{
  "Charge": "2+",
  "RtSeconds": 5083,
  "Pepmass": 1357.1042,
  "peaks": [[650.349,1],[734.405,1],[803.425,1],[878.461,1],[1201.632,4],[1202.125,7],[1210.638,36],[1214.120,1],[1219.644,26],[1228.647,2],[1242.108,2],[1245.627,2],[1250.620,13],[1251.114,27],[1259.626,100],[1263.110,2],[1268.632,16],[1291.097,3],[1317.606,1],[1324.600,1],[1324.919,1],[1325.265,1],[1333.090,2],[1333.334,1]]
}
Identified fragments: 650.349 is y3, 734.405 is b4, 803.425 is b5-H3PO4, 878.461 is y5
Sequence: [+229.1629]-IYNNS[+79.9663]S[+79.9663]NS[+79.9663]K[+229.1629]EEVNC[+57.0215]K[+229.1629] - 85%
Calculated mass: 2712.1877 Da | Backbone bonds with an ion: 3 of 14 | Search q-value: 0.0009 | Protein match: Small subunit rRNA processing factor, putative (PF3D7_1207100, Q8I5X4) | Position in protein: 49-63 | Protein's organism: Plasmodium falciparum

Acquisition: Species: Plasmodium falciparum 3D7. Recorded for this sample: strain: 3D7 DiCre PP7-HA:loxP; material: schizonts (saponin-lysed parasite pellet); medium: RPMI 1640 with Albumax II in human erythrocytes; extract: SMOAC phosphopeptide enrichment, basic reversed-phase fractionation; tmt channels: vehicle (DMSO) vs rapamycin-induced PP7 disruption, 5 each; fraction: fraction 4. The enzyme used for digestion was trypsin. Mass spectrometer Orbitrap Eclipse, fragmentation CID.